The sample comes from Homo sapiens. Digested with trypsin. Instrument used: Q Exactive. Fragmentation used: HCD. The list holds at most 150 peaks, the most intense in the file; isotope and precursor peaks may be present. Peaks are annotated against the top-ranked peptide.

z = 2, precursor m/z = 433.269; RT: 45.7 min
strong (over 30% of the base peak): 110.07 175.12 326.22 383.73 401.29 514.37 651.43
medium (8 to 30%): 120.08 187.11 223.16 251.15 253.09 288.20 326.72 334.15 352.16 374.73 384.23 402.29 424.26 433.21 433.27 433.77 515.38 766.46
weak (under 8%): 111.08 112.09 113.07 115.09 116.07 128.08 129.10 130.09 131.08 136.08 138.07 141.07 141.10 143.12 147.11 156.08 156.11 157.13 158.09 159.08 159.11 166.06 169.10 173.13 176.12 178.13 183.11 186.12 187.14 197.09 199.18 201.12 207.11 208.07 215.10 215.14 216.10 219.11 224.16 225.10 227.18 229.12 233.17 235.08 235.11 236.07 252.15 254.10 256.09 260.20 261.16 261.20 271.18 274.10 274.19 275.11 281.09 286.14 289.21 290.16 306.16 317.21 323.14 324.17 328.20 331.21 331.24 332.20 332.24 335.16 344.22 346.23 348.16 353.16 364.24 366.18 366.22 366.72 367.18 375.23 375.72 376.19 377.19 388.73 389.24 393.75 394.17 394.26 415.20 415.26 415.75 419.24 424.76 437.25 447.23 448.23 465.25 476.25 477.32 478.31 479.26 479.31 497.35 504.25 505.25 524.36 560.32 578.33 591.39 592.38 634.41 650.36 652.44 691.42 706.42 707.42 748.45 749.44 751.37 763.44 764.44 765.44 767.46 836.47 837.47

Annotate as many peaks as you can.
175.12 [y1 +R] | 288.20 [y2 +L] | 401.29 [y3 +L] | 514.37 [y4 +L] | 651.43 [y5 +H] | 326.22 [y5^2] | 766.46 [y6 +D] | 383.73 [y6^2] | 215.10 [b2 +VD] | 352.16 [b3 +H] | 465.25 [b4 +L] | 578.33 [b5 +L] | 691.42 [b6 +L] | 158.09 [y1-17] | 271.18 [y2-17] | 497.35 [y4-17] | 748.45 [y6-18] | 749.44 [y6-17] | 374.73 [y6-18^2] | 197.09 [b2-18] | 334.15 [b3-18] | 447.23 [b4-18] | 560.32 [b5-18] | 187.11 [a2] | 324.17 [a3] | 437.25 [a4] | 424.26 [prec-18^2] | 433.27 [prec^2] | 199.18 [LL-28 internal] | 223.16 [HL-28 internal] | 225.10 [DH-28 internal] | 227.18 [LL internal] | 251.15 [HL internal] | 253.09 [DH internal] | 364.24 [HLL internal] | 366.18 [DHL internal] | 477.32 [HLLL internal] | 479.26 [DHLL internal] | 110.07 [imm. H] | 112.09 [imm. R-17] | 111.08 [imm. H+i] | 176.12 [y1+i] | 224.16 [HL-28 internal+i] | 252.15 [HL internal+i] | 254.10 [DH internal+i] | 289.21 [y2+i] | 326.72 [y5^2+i] | 335.16 [b3-18+i] | 353.16 [b3+i] | 367.18 [DHL internal+i] | 375.23 [y6-18^2+i] | 384.23 [y6^2+i] | 402.29 [y3+i] | 424.76 [prec-18^2+i] | 433.77 [prec^2+i] | 448.23 [b4-18+i] | 515.38 [y4+i] | 652.44 [y5+i] | 767.46 [y6+i]

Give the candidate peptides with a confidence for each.
1. VDHLLLR (confident)
Apparently also in the isolation window: TGDLFAIK (2+, m/z 432.75): 147.11 [y1] | 159.08 [b2] | 260.20 [y2] | 274.10 [b3] | 331.24 [y3] | 478.31 [y4] | 591.39 [y5] | 706.42 [y6] | 763.44 [y7]